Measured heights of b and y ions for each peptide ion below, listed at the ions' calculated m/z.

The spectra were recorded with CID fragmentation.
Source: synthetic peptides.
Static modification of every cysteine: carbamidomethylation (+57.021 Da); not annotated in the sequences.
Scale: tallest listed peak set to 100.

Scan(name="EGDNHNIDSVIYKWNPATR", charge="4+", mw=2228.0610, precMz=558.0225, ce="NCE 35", productMz=np.array([574.814, 518.272, 667.864, 383.545, 725.378, 624.348, 541.231, 445.579, 416.568, 744.379, 444.257, 448.181, 964.492, 743.352, 681.673, 491.697, 667.243, 597.773, 279.653, 700.680, 372.693, 872.474, 679.305, 780.327, 187.071, 895.354, 277.104, 982.386, 302.098, 222.632, 483.921, 347.204, 175.119, 276.167, 605.316, 836.392, 595.945, 1081.454, 628.295, 1027.982, 559.630, 553.200]), ab=np.array([100, 40, 30, 13, 12, 9, 9, 6, 6, 4, 4, 4, 4, 2, 2, 2, 2, 2, 2, 1, 1, 1, 1, 1, 1, 1, 1, 1, 1, 1, 1, 1, 1, 1, 1, 1, 1, 1, 1, 1, 1, 1]), assignment=["y9++", "y8++", "y11++", "y9+++", "y12++", "y10++", "b10++", "y11+++", "y10+++", "y6+", "y4+", "b8++", "y16++", "b13++", "y17+++", "b9++", "b6+", "b11++", "y5++", "y18+++", "y6++", "y7+", "b12++", "b7+", "b2+", "b8+", "b5++", "b9+", "b3+", "y4++", "y12+++", "y3+", "y1+", "y2+", "y15+++", "b14++", "b15+++", "b10+", "b16+++", "b18++", "y14+++", "b5+"])

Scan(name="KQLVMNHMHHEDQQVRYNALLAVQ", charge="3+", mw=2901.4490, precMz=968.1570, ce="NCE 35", productMz=np.array([1329.163, 1237.102, 750.845, 1180.560, 928.438, 1145.042, 892.458, 814.875, 1402.780, 878.904, 1119.555, 1006.489, 1256.614, 1217.579, 1387.684, 693.332, 1047.595, 851.456, 1152.059, 1026.508, 1088.020, 982.496, 628.811, 430.266, 891.493, 317.182, 1500.683, 714.397, 1385.656, 543.350, 469.313, 614.387, 1274.722, 600.354, 1646.850, 1517.807, 728.430, 701.894, 370.245, 759.407, 560.281, 573.835, 524.301, 1628.742, 491.752, 1783.909, 1920.968, 426.231]), ab=np.array([100, 40, 20, 12, 12, 8, 7, 7, 6, 6, 5, 4, 4, 4, 4, 4, 4, 3, 3, 3, 3, 3, 3, 3, 2, 2, 2, 2, 2, 2, 2, 1, 1, 1, 1, 1, 1, 1, 1, 1, 1, 1, 1, 1, 1, 1, 1, 1]), assignment=["b22++", "b20++", "b12++", "b19++", "b15++", "b18++", "y15++", "b13++", "y12+", "b14++", "b9+", "b16++", "b10+", "y20++", "y23++", "b11++", "y9+", "b7+", "y19++", "y17++", "b17++", "b8+", "b10++", "y4+", "y8+", "y3+", "b12+", "b6+", "b11+", "y5+", "b4+", "y6+", "y11+", "b5+", "y14+", "y13+", "y7+", "y12++", "b3+", "y13++", "b9++", "y10++", "y9++", "b13+", "b8++", "y15+", "y16+", "b7++"])

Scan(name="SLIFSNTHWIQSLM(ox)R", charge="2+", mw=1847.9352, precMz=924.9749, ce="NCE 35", productMz=np.array([1086.537, 1086.551, 768.375, 763.398, 763.413, 949.492, 1199.621, 824.917, 650.329, 900.457, 1327.679, 764.401, 694.841, 522.270, 1388.674, 1301.642, 881.459, 1187.599, 651.325, 1535.742, 662.351, 1674.831, 1527.795, 314.207, 461.276, 1414.711, 435.238, 322.154, 548.308, 594.303, 475.250, 664.343, 707.859, 1648.826, 600.314]), ab=np.array([100, 100, 69, 66, 66, 64, 54, 50, 47, 37, 35, 29, 22, 22, 21, 20, 18, 18, 14, 13, 11, 10, 8, 8, 5, 4, 4, 3, 3, 2, 2, 2, 2, 2, 1]), assignment=["b9+", "y8+", "y12++", "b7+", "y6+", "y7+", "b10+", "y13++", "y5+", "b8+", "b11+", "b13++", "y11++", "y4+", "y11+", "y10+", "y14++", "y9+", "y10++", "y12+", "b6+", "b14+", "b13+", "b3+", "b4+", "b12+", "y3+", "y2+", "b5+", "y9++", "y7++", "b11++", "b12++", "y13+", "b10++"])

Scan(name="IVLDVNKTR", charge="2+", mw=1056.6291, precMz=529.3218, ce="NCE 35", productMz=np.array([423.246, 845.484, 472.780, 732.400, 617.373, 213.160, 518.305, 441.271, 309.190, 276.167, 366.704, 404.262, 175.119, 883.525, 782.477, 442.266, 326.244, 944.552, 540.339, 654.382, 391.742]), ab=np.array([100, 98, 53, 41, 25, 24, 20, 12, 9, 8, 7, 5, 4, 4, 3, 3, 2, 2, 2, 2, 1]), assignment=["y7++", "y7+", "y8++", "y6+", "y5+", "b2+", "y4+", "b4+", "y5++", "y2+", "y6++", "y3+", "y1+", "b8+", "b7+", "b8++", "b3+", "y8+", "b5+", "b6+", "b7++"])

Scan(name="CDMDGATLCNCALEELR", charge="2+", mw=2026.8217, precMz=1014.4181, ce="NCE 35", productMz=np.array([1164.514, 1378.645, 1277.598, 1004.483, 1506.704, 546.288, 890.440, 659.372, 864.323, 730.409, 417.246, 522.132, 650.191, 1482.548, 1621.731, 751.239, 1449.682, 1611.591, 876.889, 1853.717, 1369.464, 407.105, 1138.396, 1740.633, 1298.427, 288.203, 579.154, 811.369, 753.856, 1024.353, 725.345, 934.403, 1752.771, 689.826, 639.302, 1867.798]), ab=np.array([100, 66, 51, 26, 22, 21, 20, 17, 15, 14, 11, 11, 10, 9, 9, 9, 7, 6, 6, 6, 5, 5, 5, 3, 3, 2, 2, 2, 1, 1, 1, 1, 1, 1, 1, 1]), assignment=["y9+", "y11+", "y10+", "y8+", "y13+", "y4+", "y7+", "y5+", "b8+", "y6+", "y3+", "b4+", "b6+", "b13+", "y14+", "b7+", "y12+", "b14+", "y15++", "b16+", "b12+", "b3+", "b10+", "b15+", "b11+", "y2+", "b5+", "y14++", "y13++", "b9+", "y12++", "y16++", "y15+", "y11++", "y10++", "y16+"])

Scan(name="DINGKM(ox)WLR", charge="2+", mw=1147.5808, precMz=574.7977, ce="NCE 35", productMz=np.array([460.742, 517.284, 621.318, 806.434, 920.477, 474.282, 403.721, 229.118, 749.413, 175.119, 974.476, 288.203, 400.183, 343.161, 375.210, 528.278, 675.313, 861.392, 431.200, 338.160, 311.163, 1033.561]), ab=np.array([100, 58, 33, 32, 31, 23, 12, 11, 10, 9, 8, 7, 7, 6, 6, 4, 4, 2, 1, 1, 1, 1]), assignment=["y7++", "y8++", "y4+", "y6+", "y7+", "y3+", "y6++", "b2+", "y5+", "y1+", "b8+", "y2+", "b4+", "b3+", "y5++", "b5+", "b6+", "b7+", "b7++", "b6++", "y4++", "y8+"])

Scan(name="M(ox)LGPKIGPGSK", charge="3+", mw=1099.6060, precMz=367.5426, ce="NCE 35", productMz=np.array([420.751, 445.241, 477.293, 477.758, 392.240, 261.127, 388.219, 279.666, 194.613, 543.296, 343.713, 357.204, 223.124, 558.325, 291.166, 234.145, 318.148, 328.694, 272.152, 434.241, 656.380, 713.401, 147.113, 415.201, 686.420, 783.472, 867.476]), ab=np.array([100, 35, 22, 22, 18, 14, 12, 11, 9, 7, 6, 5, 5, 4, 4, 4, 3, 2, 2, 2, 1, 1, 1, 1, 1, 1, 1]), assignment=["y9++", "y5+", "y10++", "b10++", "y8++", "b2+", "y4+", "y6++", "y4++", "b5+", "y7++", "b7++", "y5++", "y6+", "y3+", "y2+", "b3+", "b6++", "b5++", "b9++", "b6+", "b7+", "y1+", "b4+", "y7+", "y8+", "b9+"])

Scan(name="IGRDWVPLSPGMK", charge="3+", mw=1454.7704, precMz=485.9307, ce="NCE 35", productMz=np.array([365.202, 729.396, 364.198, 727.389, 628.320, 469.266, 824.441, 519.260, 632.344, 442.241, 589.819, 260.133, 432.228, 671.850, 327.214, 414.736, 512.782, 655.340, 147.113, 171.113, 507.776, 828.465, 561.309, 216.617, 335.175, 278.153, 937.525, 1024.557, 565.289, 1014.544]), ab=np.array([100, 49, 39, 36, 7, 5, 4, 3, 3, 2, 2, 2, 2, 1, 1, 1, 1, 1, 1, 1, 1, 1, 1, 1, 1, 1, 1, 1, 1, 1]), assignment=["y7++", "y7+", "b6++", "b6+", "b5+", "b8++", "b7+", "y5+", "y6+", "b4+", "b11++", "y5++", "y4+", "y12++", "b3+", "y8++", "b9++", "b12++", "y1+", "b2+", "y9++", "y8+", "b10++", "y4++", "y3+", "y2+", "b8+", "b9+", "y10++", "y9+"])

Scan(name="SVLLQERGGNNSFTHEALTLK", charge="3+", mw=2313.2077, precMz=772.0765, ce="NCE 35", productMz=np.array([1008.019, 912.515, 887.448, 811.467, 885.432, 674.408, 920.950, 744.876, 1059.583, 822.926, 300.192, 545.366, 406.237, 628.323, 826.478, 670.377, 456.761, 530.295, 701.857, 573.811, 361.245, 1146.615, 1054.564, 1255.639, 474.329, 1168.607, 1402.707, 820.911, 413.276, 716.365, 752.381, 584.807, 940.521, 541.334, 883.500, 1503.755, 260.197, 442.253, 1260.658, 1114.095, 273.186, 1374.701, 1488.744, 1769.857]), ab=np.array([100, 57, 42, 37, 37, 29, 28, 25, 24, 24, 21, 21, 19, 17, 13, 12, 12, 11, 10, 10, 10, 10, 9, 9, 8, 8, 7, 7, 7, 7, 6, 6, 6, 5, 4, 4, 4, 3, 2, 1, 1, 1, 1, 1]), assignment=["y18++", "y8+", "y16++", "y7+", "b16++", "y6+", "b17++", "y14++", "y9+", "y15++", "b3+", "y5+", "y7++", "b12++", "b7+", "b6+", "y8++", "y9++", "b13++", "y10++", "y3+", "y10+", "b10+", "b12+", "y4+", "b11+", "b13+", "b15++", "b4+", "y13++", "b14++", "b11++", "b9+", "b5+", "b8+", "b14+", "y2+", "b8++", "y11+", "y20++", "y5++", "y12+", "y14+", "b16+"])

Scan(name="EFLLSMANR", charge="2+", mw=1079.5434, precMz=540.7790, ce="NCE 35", productMz=np.array([578.271, 360.199, 491.239, 691.356, 804.440, 503.286, 390.202, 590.318, 277.118, 289.162, 721.359, 402.723, 346.181, 792.396, 476.258, 175.119, 906.439, 246.123, 951.508]), ab=np.array([100, 97, 43, 42, 19, 16, 15, 10, 10, 10, 10, 7, 3, 2, 2, 2, 1, 1, 1]), assignment=["y5+", "y3+", "y4+", "y6+", "y7+", "b4+", "b3+", "b5+", "b2+", "y2+", "b6+", "y7++", "y6++", "b7+", "y8++", "y1+", "b8+", "y4++", "y8+"])

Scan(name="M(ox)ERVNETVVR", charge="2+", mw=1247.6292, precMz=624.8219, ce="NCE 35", productMz=np.array([474.303, 775.340, 1074.525, 816.457, 717.389, 975.456, 603.346, 876.388, 274.187, 373.256, 433.186, 551.304, 438.698, 646.298, 532.255, 388.174, 175.119, 277.085, 302.177, 408.732, 323.652, 972.559, 1101.601, 359.198]), ab=np.array([100, 59, 50, 46, 40, 34, 24, 11, 9, 8, 8, 8, 5, 5, 4, 3, 3, 3, 1, 1, 1, 1, 1, 1]), assignment=["y4+", "b6+", "b9+", "y7+", "y6+", "b8+", "y5+", "b7+", "y2+", "y3+", "b3+", "y9++", "b7++", "b5+", "b4+", "b6++", "y1+", "b2+", "y5++", "y7++", "b5++", "y8+", "y9+", "y6++"])